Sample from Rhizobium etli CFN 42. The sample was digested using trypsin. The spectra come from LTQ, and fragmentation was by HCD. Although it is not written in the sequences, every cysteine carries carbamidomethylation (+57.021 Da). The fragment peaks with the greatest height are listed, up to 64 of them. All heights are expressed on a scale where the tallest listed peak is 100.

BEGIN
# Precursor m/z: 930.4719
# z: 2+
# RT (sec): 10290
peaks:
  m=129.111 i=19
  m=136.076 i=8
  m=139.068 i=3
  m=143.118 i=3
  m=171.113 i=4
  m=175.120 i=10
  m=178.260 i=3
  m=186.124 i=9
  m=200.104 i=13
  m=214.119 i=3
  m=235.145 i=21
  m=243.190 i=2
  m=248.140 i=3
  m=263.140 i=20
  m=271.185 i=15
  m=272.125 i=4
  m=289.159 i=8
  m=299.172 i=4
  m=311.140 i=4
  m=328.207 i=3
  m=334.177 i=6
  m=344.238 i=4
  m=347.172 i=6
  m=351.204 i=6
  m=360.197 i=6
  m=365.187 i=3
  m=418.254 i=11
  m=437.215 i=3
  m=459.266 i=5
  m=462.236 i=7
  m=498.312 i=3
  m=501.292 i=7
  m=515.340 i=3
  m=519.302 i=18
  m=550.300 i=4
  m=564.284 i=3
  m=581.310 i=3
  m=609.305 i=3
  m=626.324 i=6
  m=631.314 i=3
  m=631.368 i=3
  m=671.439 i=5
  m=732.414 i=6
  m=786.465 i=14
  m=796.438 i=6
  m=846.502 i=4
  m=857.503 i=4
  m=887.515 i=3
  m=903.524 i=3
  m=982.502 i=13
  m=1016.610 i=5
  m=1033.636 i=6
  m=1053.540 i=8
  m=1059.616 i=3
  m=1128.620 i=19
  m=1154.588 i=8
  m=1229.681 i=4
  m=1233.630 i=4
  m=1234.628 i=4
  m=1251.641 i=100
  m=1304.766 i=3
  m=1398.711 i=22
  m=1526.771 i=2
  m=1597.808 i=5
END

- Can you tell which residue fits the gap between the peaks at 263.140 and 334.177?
  A residue mass of 71.037, that of alanine (A), matches the observed gap of 71.037.

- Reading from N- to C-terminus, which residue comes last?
  Arginine, written R.

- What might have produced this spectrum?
  YVAQFPTAGEFVLFDR - 99%

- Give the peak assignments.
  175.12 (y1), 437.22 (y3), 550.30 (y4), 796.44 (y6), 982.50 (y8), 1053.54 (y9), 1154.59 (y10), 1251.64 (y11), 626.32 (y11²⁺), 1398.71 (y12), 1526.77 (y13), 1597.81 (y14), 263.14 (b2), 334.18 (b3), 462.24 (b4), 609.31 (b5), 1233.63 (y11-H2O), 235.15 (a2), 581.31 (a5), 143.12 (int VA-CO), 171.11 (int VA), 200.10 (int AQ), 299.17 (int VAQ), 347.17 (int AQF), 136.08 (imm(Y)), 1234.63 (y11-H2O iso1)